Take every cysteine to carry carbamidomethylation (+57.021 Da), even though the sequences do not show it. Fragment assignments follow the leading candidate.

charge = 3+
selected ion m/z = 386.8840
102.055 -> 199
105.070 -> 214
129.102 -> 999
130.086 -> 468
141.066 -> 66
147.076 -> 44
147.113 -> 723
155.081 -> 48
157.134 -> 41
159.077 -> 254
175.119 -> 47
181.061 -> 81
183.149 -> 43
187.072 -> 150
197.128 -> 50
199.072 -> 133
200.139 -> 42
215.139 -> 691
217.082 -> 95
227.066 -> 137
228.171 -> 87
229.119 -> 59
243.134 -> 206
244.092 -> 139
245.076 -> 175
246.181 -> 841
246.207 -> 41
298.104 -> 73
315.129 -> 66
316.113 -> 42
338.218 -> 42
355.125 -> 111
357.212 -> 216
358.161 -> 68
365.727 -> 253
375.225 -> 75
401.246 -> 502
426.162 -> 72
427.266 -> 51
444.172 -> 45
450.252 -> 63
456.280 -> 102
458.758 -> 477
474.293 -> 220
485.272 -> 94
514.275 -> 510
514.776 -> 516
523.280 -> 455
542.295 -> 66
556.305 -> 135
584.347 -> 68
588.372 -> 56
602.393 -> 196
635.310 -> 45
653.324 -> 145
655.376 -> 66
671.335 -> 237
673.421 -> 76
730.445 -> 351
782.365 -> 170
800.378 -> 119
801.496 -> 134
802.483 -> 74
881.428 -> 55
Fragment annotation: 147.113 y1, 246.181 y2, 375.225 y3, 474.293 y4, 602.393 y5, 673.421 y6, 730.445 y7, 365.727 y7^2+, 401.246 y8^2+, 458.758 y9^2+, 523.280 y10^2+, 243.134 b2, 358.161 b3, 129.102 y1-H2O, 130.086 y1-NH3, 228.171 y2-H2O, 357.212 y3-H2O, 456.280 y4-H2O, 514.275 y10-H2O^2+, 215.139 a2, 159.077 int DA-CO, 187.072 int DA, 200.139 int AK, 217.082 int ED-CO, 227.066 int ED-H2O, 229.119 int VE, 244.092 int DAG, 245.076 int ED, 298.104 int EDA-H2O, 315.129 int DAGA, 316.113 int EDA, 102.055 immonium E, 514.776 y10-H2O^2+ isotope
Assignment: LEDAGAKVEVK
P(correct): 99%
Lower-ranked matches: none found
Chemical formula: C50H87N13O18
Calculated monoisotopic mass: 1157.6292 Da
Intensity explained: 78%
Bonds covered: 10 of 10
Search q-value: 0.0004
Source protein: Large ribosomal subunit protein bL12 (rplL, Q2SU18)
Location: 114-124
Neutral mass: 1157.630 Da
Order not fixed by the main ion series: none

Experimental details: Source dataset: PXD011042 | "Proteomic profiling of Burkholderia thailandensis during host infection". The study's record names Homo sapiens and Burkholderia thailandensis. Click reaction with biotin-alkyne and streptavidin enrichment; short SDS-PAGE lane cut into 10 bands, in-gel trypsin digestion; nanoLC C18 coupled to Q Exactive, data-dependent top-15, label-free spectral counting. Recorded for this sample: extract: total lysate (input); fraction: gel band 10. The digest was prepared with trypsin. The measurements were made on Q Exactive.